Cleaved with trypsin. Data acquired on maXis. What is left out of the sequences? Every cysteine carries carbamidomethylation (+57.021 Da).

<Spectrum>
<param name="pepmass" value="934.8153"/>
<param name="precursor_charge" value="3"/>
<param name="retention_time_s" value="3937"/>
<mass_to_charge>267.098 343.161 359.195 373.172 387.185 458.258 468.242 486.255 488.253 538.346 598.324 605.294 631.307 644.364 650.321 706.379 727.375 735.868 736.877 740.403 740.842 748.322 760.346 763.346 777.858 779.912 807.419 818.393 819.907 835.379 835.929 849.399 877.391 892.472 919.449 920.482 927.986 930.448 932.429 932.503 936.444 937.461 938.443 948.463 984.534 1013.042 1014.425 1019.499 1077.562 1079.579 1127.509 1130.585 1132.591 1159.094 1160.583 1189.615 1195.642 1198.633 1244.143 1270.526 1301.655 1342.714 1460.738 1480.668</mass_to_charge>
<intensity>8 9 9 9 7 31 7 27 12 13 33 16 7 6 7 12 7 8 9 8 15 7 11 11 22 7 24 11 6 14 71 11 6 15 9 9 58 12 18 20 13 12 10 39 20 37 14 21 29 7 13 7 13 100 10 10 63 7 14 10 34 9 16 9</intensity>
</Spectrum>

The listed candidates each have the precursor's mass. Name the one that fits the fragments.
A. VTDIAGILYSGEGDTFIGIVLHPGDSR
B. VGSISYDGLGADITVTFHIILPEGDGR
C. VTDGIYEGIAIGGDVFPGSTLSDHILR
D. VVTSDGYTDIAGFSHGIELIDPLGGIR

C, that is, VTDGIYEGIAIGGDVFPGSTLSDHILR.

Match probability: 99%
Peak annotations:
y4: 538.346
y6: 740.403
y11: 1195.642
y11^2+: 598.324
y12: 1342.714
y15^2+: 807.419
y16^2+: 835.929
y17^2+: 892.472
y18^2+: 927.986
y19^2+: 984.534
y20^2+: 1013.042
y21^2+: 1077.562
y22^2+: 1159.094
y24^2+: 1244.143
y25^2+: 1301.655
b4: 373.172
b5: 486.255
b8: 835.379
b9: 948.463
b10: 1019.499
b11: 1132.591
b12: 1189.615
b15: 1460.738
b5-H2O: 468.242
b6-H2O: 631.307
b7-H2O: 760.346
b9-H2O: 930.448
a5: 458.258
internal IGGD: 343.161
internal GSTL: 359.195
internal TDGI: 387.185